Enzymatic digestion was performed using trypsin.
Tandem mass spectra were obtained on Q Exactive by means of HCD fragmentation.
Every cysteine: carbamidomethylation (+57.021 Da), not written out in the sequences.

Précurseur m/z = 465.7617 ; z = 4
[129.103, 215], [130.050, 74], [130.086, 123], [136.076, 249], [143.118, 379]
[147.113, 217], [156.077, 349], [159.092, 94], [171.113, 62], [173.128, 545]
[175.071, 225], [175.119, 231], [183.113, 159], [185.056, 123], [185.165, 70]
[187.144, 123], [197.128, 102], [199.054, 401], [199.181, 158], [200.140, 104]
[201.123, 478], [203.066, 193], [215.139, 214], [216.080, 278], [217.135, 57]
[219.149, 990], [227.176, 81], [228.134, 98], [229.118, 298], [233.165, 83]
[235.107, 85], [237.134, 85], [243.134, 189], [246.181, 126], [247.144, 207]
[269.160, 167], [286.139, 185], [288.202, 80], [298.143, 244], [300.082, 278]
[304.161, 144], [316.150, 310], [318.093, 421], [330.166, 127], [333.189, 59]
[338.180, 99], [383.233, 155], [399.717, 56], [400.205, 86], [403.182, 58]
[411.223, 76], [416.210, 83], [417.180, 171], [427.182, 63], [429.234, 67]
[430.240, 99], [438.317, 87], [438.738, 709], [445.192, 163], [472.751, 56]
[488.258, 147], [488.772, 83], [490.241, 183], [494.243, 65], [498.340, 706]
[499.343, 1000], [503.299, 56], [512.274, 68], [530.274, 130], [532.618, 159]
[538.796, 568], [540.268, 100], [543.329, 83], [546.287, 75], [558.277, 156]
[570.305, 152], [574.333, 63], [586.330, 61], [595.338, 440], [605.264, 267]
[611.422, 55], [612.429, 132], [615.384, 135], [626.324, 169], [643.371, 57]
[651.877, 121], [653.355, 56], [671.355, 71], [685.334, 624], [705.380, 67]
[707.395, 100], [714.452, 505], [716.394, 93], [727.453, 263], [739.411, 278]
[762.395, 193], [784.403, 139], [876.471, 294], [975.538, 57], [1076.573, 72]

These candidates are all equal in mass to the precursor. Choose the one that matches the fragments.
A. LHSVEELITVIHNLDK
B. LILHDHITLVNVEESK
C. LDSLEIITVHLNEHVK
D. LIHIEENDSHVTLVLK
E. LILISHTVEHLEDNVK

Option C. Tally of matched b and y ions: 5 for A, 2 for B, 18 for C, 2 for D and 3 for E.

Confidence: 99%
Annotation:
  438.738 y7^2
  538.796 y9^2
  201.123 a2
  595.338 y10^2
  316.150 b3
  229.118 b2
  876.471 y7
  739.411 y6
  298.143 b3-H2O
  147.113 y1
  129.103 y1-H2O
  247.144 y6^3
  626.324 y5
  445.192 DSLE internal
  558.277 b5
  330.166 SLE internal
  246.181 y2
  130.086 y1-NH3
  651.877 y11^2
  540.268 b5-H2O
  707.395 y12-H2O^2
  338.180 TVH internal
  716.394 y12^2
  411.223 b4-H2O
  1076.573 y9
  671.355 b6
  429.234 b4
  586.330 y10-H2O^2
  643.371 y11-NH3^2
  975.538 y8
  653.355 b6-H2O